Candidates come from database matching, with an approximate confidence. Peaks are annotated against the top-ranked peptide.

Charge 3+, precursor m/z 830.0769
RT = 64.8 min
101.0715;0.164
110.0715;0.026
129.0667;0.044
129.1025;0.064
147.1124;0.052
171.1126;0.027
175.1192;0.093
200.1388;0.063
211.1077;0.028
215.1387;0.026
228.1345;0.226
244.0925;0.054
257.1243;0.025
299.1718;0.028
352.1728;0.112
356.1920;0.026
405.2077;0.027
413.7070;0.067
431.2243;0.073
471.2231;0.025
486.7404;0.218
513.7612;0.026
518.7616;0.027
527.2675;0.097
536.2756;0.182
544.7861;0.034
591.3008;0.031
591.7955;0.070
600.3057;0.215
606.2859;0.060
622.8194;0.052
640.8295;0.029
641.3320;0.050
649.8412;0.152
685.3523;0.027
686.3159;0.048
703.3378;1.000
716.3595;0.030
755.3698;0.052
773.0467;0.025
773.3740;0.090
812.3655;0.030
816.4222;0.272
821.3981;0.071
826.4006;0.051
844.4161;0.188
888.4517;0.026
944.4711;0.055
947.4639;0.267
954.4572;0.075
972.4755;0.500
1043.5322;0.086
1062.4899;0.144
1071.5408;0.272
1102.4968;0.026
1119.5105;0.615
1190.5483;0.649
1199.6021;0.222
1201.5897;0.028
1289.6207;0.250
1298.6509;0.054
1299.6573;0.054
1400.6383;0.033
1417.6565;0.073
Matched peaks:
175.1192 y1 +R
405.2077 y3 +TE
606.2859 y5 +NS
703.3378 y6 +P
352.1728 y6 2+
816.4222 y7 +L
947.4639 y8 +M
1062.4899 y9 +D
1119.5105 y10 +G
1190.5483 y11 +A
1289.6207 y12 +V
716.3595 b6
773.3740 b7 +G
844.4161 b8 +A
972.4755 b9 +Q
486.7404 b9 2+
1071.5408 b10 +V
536.2756 b10 2+
1199.6021 b11 +Q
600.3057 b11 2+
649.8412 b12 2+ +V
685.3523 b13 2+ +A
686.3159 y6-NH3
1400.6383 y13-NH3
755.3698 b7-H2O
826.4006 b8-H2O
413.7070 b8-H2O 2+
954.4572 b9-H2O
527.2675 b10-H2O 2+
591.3008 b11-H2O 2+
591.7955 b11-NH3 2+
640.8295 b12-H2O 2+
641.3320 b12-NH3 2+
215.1387 a2
129.0667 internal-GA
171.1126 internal-VA
200.1388 internal-QV-CO
228.1345 internal-QV
244.0925 internal-AGD
257.1243 internal-GAQ
299.1718 internal-AQV
356.1920 internal-QVQ
101.0715 imm. Q
Best hit: EIRESTGAQVQVAGDMLPNSTER [99%]
PTMs: none
Formula: C101H170N32O39S
Theoretical neutral mass: 2487.2024 Da
Precursor mass error: +2.6 ppm
Bonds covered: 15 of 22
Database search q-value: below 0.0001
Residues the ladder does not order: E1-T6, N19-S20, T21-E22

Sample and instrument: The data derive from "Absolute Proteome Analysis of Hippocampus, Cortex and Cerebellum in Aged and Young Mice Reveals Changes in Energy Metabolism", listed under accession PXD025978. Sample from Mus musculus. Conditions of this sample: strain: C57BL/10J; extract: SDS lysate, MED FASP LysC and trypsin digest. The proteins had been digested by trypsin. Instrument = Q Exactive HF; fragmentation = HCD.